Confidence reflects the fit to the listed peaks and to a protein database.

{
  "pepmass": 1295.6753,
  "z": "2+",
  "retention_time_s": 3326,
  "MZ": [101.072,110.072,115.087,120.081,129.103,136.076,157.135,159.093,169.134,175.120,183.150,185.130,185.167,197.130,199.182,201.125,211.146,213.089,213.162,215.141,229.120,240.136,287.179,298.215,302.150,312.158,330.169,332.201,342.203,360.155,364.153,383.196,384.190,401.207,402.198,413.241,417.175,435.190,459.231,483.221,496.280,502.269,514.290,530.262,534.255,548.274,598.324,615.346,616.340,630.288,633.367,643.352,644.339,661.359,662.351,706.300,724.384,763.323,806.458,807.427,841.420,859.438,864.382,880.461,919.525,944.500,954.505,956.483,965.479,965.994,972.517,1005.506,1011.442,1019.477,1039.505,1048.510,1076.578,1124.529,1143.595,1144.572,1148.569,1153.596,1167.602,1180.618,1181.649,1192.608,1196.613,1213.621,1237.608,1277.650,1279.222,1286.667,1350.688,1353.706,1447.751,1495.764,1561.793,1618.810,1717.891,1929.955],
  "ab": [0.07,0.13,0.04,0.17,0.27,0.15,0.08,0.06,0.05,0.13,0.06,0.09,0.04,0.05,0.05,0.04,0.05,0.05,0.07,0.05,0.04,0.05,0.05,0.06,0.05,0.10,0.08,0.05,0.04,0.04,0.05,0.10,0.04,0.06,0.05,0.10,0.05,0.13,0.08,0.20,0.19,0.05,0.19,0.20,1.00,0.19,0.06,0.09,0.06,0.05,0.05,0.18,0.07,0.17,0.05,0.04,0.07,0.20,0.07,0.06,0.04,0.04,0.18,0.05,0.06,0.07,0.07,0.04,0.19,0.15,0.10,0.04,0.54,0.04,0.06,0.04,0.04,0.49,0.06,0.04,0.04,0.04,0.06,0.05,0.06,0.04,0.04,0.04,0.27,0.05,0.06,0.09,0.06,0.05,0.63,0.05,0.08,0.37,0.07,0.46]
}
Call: ALIDTFPDVGNPIIIFTGGDPMMR [high, 90%]
Modifications: none
Formula: C117H184N28O34S2
Calculated mass: 2589.2971 Da
Cleavages seen: 18 of 23
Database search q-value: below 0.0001
Protein match: AdoMet-dependent heme synthase (ahbD, Q72DS4)
Protein's organism: Nitratidesulfovibrio vulgaris
Measured neutral mass: 2589.336 Da
Assignments: y1 at 175.120; y4 at 534.255; y6 at 706.300; y7 at 763.323; y8 at 864.382; y9 at 1011.442; y10 at 1124.529; y11 at 1237.608; y12 at 1350.688; y13 at 1447.751; y13^2+ at 724.384; y14 at 1561.793; y15 at 1618.810; y16 at 1717.891; y16^2+ at 859.438; y18 at 1929.955; y18^2+ at 965.479; b2 at 185.130; b3 at 298.215; b4 at 413.241; b5 at 514.290; b6 at 661.359; b9 at 972.517; b13 at 1353.706; y18-H2O^2+ at 956.483; b5-H2O at 496.280; b6-H2O at 643.352; b9-H2O at 954.505; a2 at 157.135; a6 at 633.367; precursor-H2O^2+ at 1286.667; internal PI-CO at 183.150; internal ID-CO at 201.125; internal PI at 211.146; internal PD at 213.089; internal ID at 229.120; internal PDV at 312.158; internal IDT at 330.169; internal LID at 342.203; internal FPD at 360.155; internal DTF at 364.153; internal PDVGN at 483.221; imm(F) at 120.081

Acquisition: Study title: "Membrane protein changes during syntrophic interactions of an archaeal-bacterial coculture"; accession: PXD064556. Species listed for the study: Nitratidesulfovibrio vulgaris str. Hildenborough and Methanococcus maripaludis S2. Conditions of this sample: material: whole cells; medium: CCMA medium, anaerobic, 37 °C; time: stationary phase. The digest was prepared with trypsin. MS/MS on Orbitrap Exploris 480, fragmentation by HCD.